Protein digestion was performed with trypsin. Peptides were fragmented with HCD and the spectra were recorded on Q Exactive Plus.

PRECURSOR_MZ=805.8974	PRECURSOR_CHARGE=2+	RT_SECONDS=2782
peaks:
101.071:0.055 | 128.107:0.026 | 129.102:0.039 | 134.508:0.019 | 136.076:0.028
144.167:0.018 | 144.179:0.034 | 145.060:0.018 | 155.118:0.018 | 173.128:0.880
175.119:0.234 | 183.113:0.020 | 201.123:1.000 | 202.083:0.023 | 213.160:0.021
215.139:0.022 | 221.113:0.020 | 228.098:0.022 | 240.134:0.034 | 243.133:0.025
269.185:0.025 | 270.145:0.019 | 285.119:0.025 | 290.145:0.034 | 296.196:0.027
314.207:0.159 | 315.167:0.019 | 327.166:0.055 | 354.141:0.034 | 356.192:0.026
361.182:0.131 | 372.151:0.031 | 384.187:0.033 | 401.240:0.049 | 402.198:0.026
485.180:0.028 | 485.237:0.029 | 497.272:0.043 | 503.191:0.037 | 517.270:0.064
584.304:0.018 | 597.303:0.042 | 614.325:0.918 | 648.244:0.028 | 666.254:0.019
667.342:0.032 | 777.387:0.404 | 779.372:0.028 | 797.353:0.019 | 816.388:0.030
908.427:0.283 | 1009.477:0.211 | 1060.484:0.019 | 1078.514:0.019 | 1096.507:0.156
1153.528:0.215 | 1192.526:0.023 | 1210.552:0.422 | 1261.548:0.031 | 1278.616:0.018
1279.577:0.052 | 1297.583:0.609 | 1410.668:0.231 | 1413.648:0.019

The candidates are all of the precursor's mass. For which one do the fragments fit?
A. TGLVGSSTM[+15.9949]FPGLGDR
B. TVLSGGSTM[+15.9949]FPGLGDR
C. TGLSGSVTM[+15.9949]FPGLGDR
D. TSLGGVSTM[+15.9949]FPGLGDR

B, peptide TVLSGGSTM[+15.9949]FPGLGDR.

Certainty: good, 95%
Runners-up: TVLSGGSTMFP[+15.9949]GLGDR (speculative, 5%)
Interpreted peaks, assuming the first: 145.060 is internal SG, 173.128 is a(2), 175.119 is y(1), 183.113 is b(2)-H2O, 201.123 is b(2), 202.083 is internal SGG, 213.160 is internal VL, 290.145 is y(2), 296.196 is b(3)-H2O, 314.207 is b(3), 315.167 is internal LSGG, 401.240 is b(4), 497.272 is b(6)-H2O, 517.270 is y(5), 584.304 is b(7)-H2O, 597.303 is y(6)-NH3, 614.325 is y(6), 908.427 is y(8), 1009.477 is y(9), 1096.507 is y(10), 1153.528 is y(11), 1210.552 is y(12), 1279.577 is y(13)-H2O, 1297.583 is y(13), 1410.668 is y(14)